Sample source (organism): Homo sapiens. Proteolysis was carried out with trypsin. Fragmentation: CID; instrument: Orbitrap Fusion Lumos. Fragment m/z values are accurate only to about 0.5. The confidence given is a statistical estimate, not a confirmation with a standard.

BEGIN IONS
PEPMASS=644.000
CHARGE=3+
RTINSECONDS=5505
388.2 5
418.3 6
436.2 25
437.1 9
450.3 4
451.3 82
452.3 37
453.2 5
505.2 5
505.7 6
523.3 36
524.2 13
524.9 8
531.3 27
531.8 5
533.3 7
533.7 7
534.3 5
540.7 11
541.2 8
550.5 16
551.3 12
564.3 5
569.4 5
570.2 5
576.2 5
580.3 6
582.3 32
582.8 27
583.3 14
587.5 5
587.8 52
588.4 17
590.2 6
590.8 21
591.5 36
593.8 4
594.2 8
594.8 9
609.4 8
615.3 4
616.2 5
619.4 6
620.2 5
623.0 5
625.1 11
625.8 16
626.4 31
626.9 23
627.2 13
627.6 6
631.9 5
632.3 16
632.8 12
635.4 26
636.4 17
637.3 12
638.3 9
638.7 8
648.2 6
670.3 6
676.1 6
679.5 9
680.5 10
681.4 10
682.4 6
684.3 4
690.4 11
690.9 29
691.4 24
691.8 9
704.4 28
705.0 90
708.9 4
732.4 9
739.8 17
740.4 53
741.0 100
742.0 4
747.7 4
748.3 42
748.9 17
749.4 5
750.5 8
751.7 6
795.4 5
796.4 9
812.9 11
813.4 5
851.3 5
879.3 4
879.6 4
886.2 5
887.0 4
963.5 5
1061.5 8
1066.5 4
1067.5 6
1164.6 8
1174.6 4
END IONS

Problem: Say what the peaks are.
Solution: b11 2+ (748.3), y4 (523.3), y10 2+ or b8 2+ (591.5), b8-H2O 2+ or y10-H2O 2+ (582.3), b10 2+ or y12-H2O 2+ (704.4), y3 (436.2), y4 iso1 (524.2), b7 2+ (540.7), y3 iso1 (437.1)

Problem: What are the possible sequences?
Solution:
* [+304.2071]-LSDEEMATILSFNR - confident, 98%

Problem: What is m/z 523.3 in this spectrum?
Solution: The ion y4 gives the peak at m/z 523.3; it corresponds to the last 4 residues (SFNR), charge 1+.